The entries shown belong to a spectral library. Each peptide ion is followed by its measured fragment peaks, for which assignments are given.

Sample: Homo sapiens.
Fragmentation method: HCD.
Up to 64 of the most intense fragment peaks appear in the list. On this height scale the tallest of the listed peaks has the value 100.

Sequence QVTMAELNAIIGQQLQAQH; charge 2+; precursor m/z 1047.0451
(110.071 14) immonium H,
(119.123 5),
(156.077 43) y(1)+,
(175.120 8),
(183.112 9),
(200.139 29) a(2)+,
(223.268 7),
(225.430 6),
(226.090 7),
(228.135 34) b(2)+,
(232.062 13),
(244.148 7),
(299.172 12) internal LNA,
(311.171 15) b(3)-H2O+,
(312.154 18) b(3)-NH3+,
(329.182 31) b(3)+,
(355.173 18) y(3)+,
(367.197 10),
(384.153 8),
(388.526 8),
(410.209 9),
(425.183 9),
(433.178 10) internal TMAE,
(442.211 11) b(4)-H2O+,
(443.195 19) b(4)-NH3+,
(483.228 16) y(4)+,
(507.105 10),
(514.232 35) b(5)-NH3+,
(596.317 35) y(5)+,
(642.293 17) b(6)-H2O+,
(660.298 14) b(6)+,
(705.833 9),
(707.356 13) y(6)-NH3+,
(830.393 10),
(846.657 11),
(909.452 91) y(8)+,
(941.437 41) b(9)-NH3+,
(958.457 12) b(9)+,
(1012.018 12),
(1022.535 100) y(9)+,
(1135.626 46) y(10)+,
(1206.660 24) y(11)+,
(1320.705 42) y(12)+,
(1429.186 11),
(1433.783 40) y(13)+,
(1821.294 11)
Certainty: very high

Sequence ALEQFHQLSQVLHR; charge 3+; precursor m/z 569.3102
(120.081 36) immonium F,
(129.102 5),
(136.076 17),
(157.134 100) a(2)+,
(175.119 37) y(1)+,
(185.128 37) b(2)+,
(199.071 4),
(215.138 7),
(245.078 12),
(258.107 4) internal EQ,
(266.124 5) internal HQ,
(285.133 6) internal FH,
(288.202 6),
(304.160 12),
(312.178 21) y(2)+,
(343.140 4),
(353.182 6),
(376.152 5),
(403.230 17),
(413.190 7),
(420.188 12),
(425.261 27) y(3)+,
(457.172 11),
(470.261 5),
(475.183 5),
(496.239 4),
(504.281 22),
(516.314 28),
(517.325 4),
(524.330 21) y(4)+,
(542.235 4) internal EQFH,
(559.315 19) y(9)++,
(586.211 4),
(593.338 4),
(603.345 4),
(632.841 10),
(633.353 16),
(645.354 30),
(652.281 5),
(652.387 19) y(5)+,
(660.362 14),
(669.328 6),
(679.370 4),
(679.856 4),
(687.870 12) y(11)-H2O++,
(688.366 13) y(11)-NH3++,
(696.880 14) y(11)++,
(739.416 34) y(6)+,
(743.889 5),
(744.383 6),
(746.405 29),
(747.398 19),
(752.394 37) y(12)-H2O++,
(761.399 62) y(12)++,
(783.375 11),
(791.445 5),
(803.419 4),
(817.944 6) y(13)++,
(818.441 11) y(13)++ 13C,
(852.505 27) y(7)+,
(893.474 19),
(980.570 31) y(8)+,
(1117.631 10) y(9)+,
(1210.608 5)
Certainty: very high

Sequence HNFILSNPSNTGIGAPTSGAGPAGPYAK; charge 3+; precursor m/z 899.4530
(183.149 10),
(199.107 7) internal PT,
(211.144 8),
(213.087 12),
(231.098 8),
(252.109 8) b(2)+,
(294.952 8),
(326.171 8),
(339.202 9) internal IGAP,
(341.218 8),
(399.178 9) b(3)+,
(478.261 8) y(4)+,
(512.262 13) b(4)+,
(523.765 9),
(524.267 12),
(587.301 41) y(13)++,
(604.299 10) b(11)-H2O++,
(613.300 11) b(11)++,
(625.346 12) b(5)+,
(632.803 13) b(12)-H2O++,
(633.311 15),
(646.292 17),
(681.812 23),
(682.312 31),
(703.386 15) y(7)+,
(712.376 8) b(6)+,
(717.859 10) b(14)-H2O++,
(718.355 20) b(14)-NH3++,
(725.862 9),
(726.364 28),
(726.866 89) b(14)++,
(738.352 12),
(760.402 23) y(8)+,
(767.819 8),
(797.401 13),
(808.405 12) b(7)-H2O+,
(826.423 33) b(7)+,
(831.443 8) y(9)+,
(841.081 8),
(883.438 10),
(888.460 20) y(10)+,
(889.453 12),
(906.509 25),
(936.461 9),
(942.522 15),
(975.493 20) y(11)+,
(983.478 10),
(984.491 14) y(22)-NH3++,
(1010.510 9) b(9)+,
(1046.529 37),
(1076.544 10) y(12)+,
(1113.524 17),
(1153.599 10),
(1154.085 7),
(1173.596 100) y(13)+,
(1241.599 11),
(1242.589 12),
(1282.615 20) b(12)+,
(1301.655 31) y(15)+,
(1395.704 8) b(13)+,
(1451.718 18),
(1452.731 48) b(14)+,
(1454.738 8) y(17)-NH3+,
(1523.766 15) b(15)+
Certainty: very high